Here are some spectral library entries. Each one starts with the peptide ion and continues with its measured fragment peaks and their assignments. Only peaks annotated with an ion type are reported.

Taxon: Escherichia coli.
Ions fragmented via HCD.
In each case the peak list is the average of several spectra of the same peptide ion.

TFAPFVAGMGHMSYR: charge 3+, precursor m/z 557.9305
120.081 | 399 imm F
129.066 | 121 internal AG
136.076 | 86 imm Y
141.102 | 90 internal AP-CO
143.118 | 121 internal VA-CO
169.097 | 108 internal AP
171.113 | 82 internal VA
175.119 | 147 y(1)
217.134 | 352 internal PF-CO
219.149 | 88 internal FV-CO
221.128 | 1000 a(2)
228.134 | 118 internal VAG
245.129 | 345 internal PF
247.144 | 35 internal FV
249.123 | 421 b(2)
320.160 | 52 b(3)
344.197 | 121 internal PFV
425.214 | 58 y(3)
469.702 | 49 y(8) 2+
505.220 | 92 y(9) 2+
554.755 | 72 y(10) 2+
556.255 | 82 y(4)
628.289 | 38 y(11) 2+
693.313 | 46 y(5)
750.335 | 140 y(6)
881.376 | 51 y(7)
938.396 | 239 y(8)
1009.433 | 331 y(9)
1108.503 | 142 y(10)
1255.571 | 56 y(11)
Estimated confidence: very strong, 99%

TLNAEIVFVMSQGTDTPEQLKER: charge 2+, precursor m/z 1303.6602
187.144 | 105 a(2)
215.139 | 125 b(2)
228.133 | 39 internal LN
304.161 | 238 y(2)
314.171 | 58 internal AEI
315.130 | 193 internal NAE
329.182 | 202 b(3)
382.207 | 37 b(4)-H2O
383.191 | 46 b(4)-NH3
400.219 | 244 b(4)
413.242 | 37 internal AEIV
432.259 | 182 y(3)
501.268 | 70 a(5)
511.250 | 363 b(5)-H2O
512.240 | 209 b(5)-NH3
529.262 | 638 b(5)
545.338 | 132 y(4)
614.352 | 92 a(6)
624.336 | 321 b(6)-H2O
625.324 | 232 b(6)-NH3
642.346 | 506 b(6)
673.399 | 190 y(5)
723.402 | 229 b(7)-H2O
724.393 | 277 b(7)-NH3
741.415 | 314 b(7)
870.472 | 177 b(8)-H2O
871.463 | 216 b(8)-NH3
888.482 | 304 b(8)
899.494 | 565 y(7)
969.534 | 106 b(9)-H2O
970.529 | 162 b(9)-NH3
982.992 | 82 y(17) 2+
983.498 | 116 y(17) 2+ M+1
987.550 | 282 b(9)
1000.542 | 843 y(8)
1101.565 | 55 b(10)-NH3
1115.569 | 150 y(9)
1118.582 | 115 b(10)
1216.619 | 195 y(10)
1273.637 | 679 y(11)
1295.155 | 202 p-NH3 2+
1384.668 | 132 y(12)-NH3
1401.693 | 252 y(12)
1488.728 | 773 y(13)
1619.771 | 1000 y(14)
1718.838 | 572 y(15)
1865.922 | 711 y(16)
1866.906 | 928 y(16) M+1
1964.989 | 398 y(17)
1965.976 | 554 y(17) M+1
2078.065 | 181 y(18)
2079.040 | 214 y(18) M+1
Estimated confidence: very strong, 99%

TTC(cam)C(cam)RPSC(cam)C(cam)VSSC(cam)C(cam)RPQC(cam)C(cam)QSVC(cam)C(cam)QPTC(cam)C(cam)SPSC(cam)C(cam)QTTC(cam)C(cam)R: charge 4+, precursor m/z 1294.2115
133.043 | 211 imm C(cam)
175.119 | 192 y(1)
321.068 | 151 internal C(cam)C(cam)
335.150 | 337 y(2)
341.128 | 81 internal PTC(cam)-H2O
359.137 | 98 internal PTC(cam)
495.180 | 525 y(3)
519.167 | 73 internal PTC(cam)C(cam)
573.206 | 81 y(8) 2+
578.206 | 66 y(4)-H2O
596.228 | 612 y(4)
665.243 | 728 y(10) 2+
679.256 | 119 b(5)
697.275 | 569 y(5)
708.759 | 245 y(11) 2+
709.261 | 284 y(11) 2+ M+1
825.332 | 234 y(6)
868.793 | 64 y(13) 2+
869.287 | 113 y(13) 2+ M+1
958.834 | 111 y(15)-H2O 2+
959.336 | 145 y(15)-NH3 2+
966.851 | 123 b(15) 2+
967.358 | 230 y(7)-H2O
967.843 | 757 y(15) 2+
968.342 | 1000 y(7)-NH3
985.362 | 245 y(7)
1023.391 | 90 b(8)
1145.386 | 127 y(8)
1232.413 | 89 y(9)
1233.427 | 117 y(9) M+1
1282.452 | 130 b(10)
1329.489 | 568 y(10)
1346.983 | 86 b(21) 2+
1396.510 | 151 b(22) 2+
1416.497 | 156 y(11)
1417.495 | 157 y(11) M+1
1576.542 | 71 y(12)
1577.532 | 101 y(12) M+1
1620.572 | 98 b(25) 2+
1621.061 | 239 b(25) 2+ M+1
1621.561 | 614 y(25) 2+
Estimated confidence: very strong, 99%

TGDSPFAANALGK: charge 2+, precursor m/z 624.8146
120.081 | 494 imm F
129.102 | 583 y(1)-H2O
130.087 | 236 y(1)-NH3
131.081 | 312 a(2)
143.082 | 61 internal AA
147.113 | 452 y(1)
157.097 | 116 internal SP-CO
157.134 | 63 internal AL-CO
159.077 | 822 b(2)
167.081 | 74 internal SP-H2O
171.113 | 57 internal LG
173.056 | 70 internal GD
175.071 | 140 internal DS-CO
185.092 | 130 internal SP
185.129 | 68 internal AL
186.124 | 135 y(2)-H2O
187.107 | 68 y(2)-NH3
203.067 | 388 internal DS
204.135 | 576 y(2)
217.134 | 462 internal PF-CO
242.077 | 85 internal GDS-H2O
245.129 | 268 internal PF
256.093 | 137 b(3)-H2O
260.088 | 176 internal GDS
274.103 | 887 b(3)
316.166 | 211 internal PFA
317.219 | 283 y(3)
328.160 | 174 internal AANA
333.137 | 59 a(4)
343.125 | 274 b(4)-H2O
361.135 | 318 b(4)
370.207 | 58 internal ANAL
387.203 | 123 internal PFAA
388.256 | 177 y(4)
440.176 | 66 b(5)-H2O
444.750 | 515 y(9) 2+
479.262 | 67 y(10)-H2O 2+
488.265 | 61 y(10) 2+
501.244 | 107 internal PFAAN
502.301 | 304 y(5)
572.281 | 218 internal PFAANA
573.341 | 483 y(6)
644.372 | 768 y(7)
791.442 | 621 y(8)
871.466 | 74 y(9)-NH3
888.495 | 1000 y(9)
975.523 | 197 y(10)
1090.553 | 78 y(11)
Estimated confidence: very strong, 99%

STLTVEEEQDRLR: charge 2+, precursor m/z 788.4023
112.087 | 55 imm R-NH3
157.108 | 36 y(1)-H2O
158.092 | 42 y(1)-NH3
161.092 | 102 a(2)
171.076 | 76 b(2)-H2O
173.128 | 77 internal TV-CO
175.119 | 746 y(1)
189.087 | 261 b(2)
201.123 | 81 internal TV
229.117 | 31 internal VE
284.160 | 383 b(3)-H2O
288.203 | 244 y(2)
302.170 | 96 b(3)
385.208 | 421 b(4)-H2O
403.219 | 301 b(4)
408.719 | 115 y(6) 2+
427.277 | 91 y(3)-NH3
444.304 | 1000 y(3)
473.241 | 294 y(7) 2+
484.277 | 277 b(5)-H2O
502.285 | 47 b(5)
537.760 | 48 y(8) 2+
542.303 | 66 y(4)-NH3
587.296 | 83 y(9) 2+
613.316 | 63 b(6)-H2O
637.821 | 172 y(10) 2+
669.376 | 44 y(5)-H2O
670.363 | 96 y(5)-NH3
687.382 | 123 y(5)
694.361 | 181 y(11) 2+
742.364 | 62 b(7)-H2O
744.884 | 53 y(12) 2+
760.367 | 47 b(7)
779.397 | 543 p-H2O 2+
799.407 | 140 y(6)-NH3
816.428 | 94 y(6)
928.448 | 213 y(7)-NH3
945.471 | 89 y(7)
1056.501 | 73 y(8)-H2O
1057.490 | 475 y(8)-NH3
1074.516 | 142 y(8)
1132.506 | 120 b(10)
1156.561 | 261 y(9)-NH3
1173.578 | 77 y(9)
1257.607 | 270 y(10)-NH3
1274.627 | 75 y(10)
1288.596 | 115 b(11)
1370.684 | 45 y(11)-NH3
1373.685 | 107 a(12)
1401.687 | 147 b(12)
Estimated confidence: very strong, 99%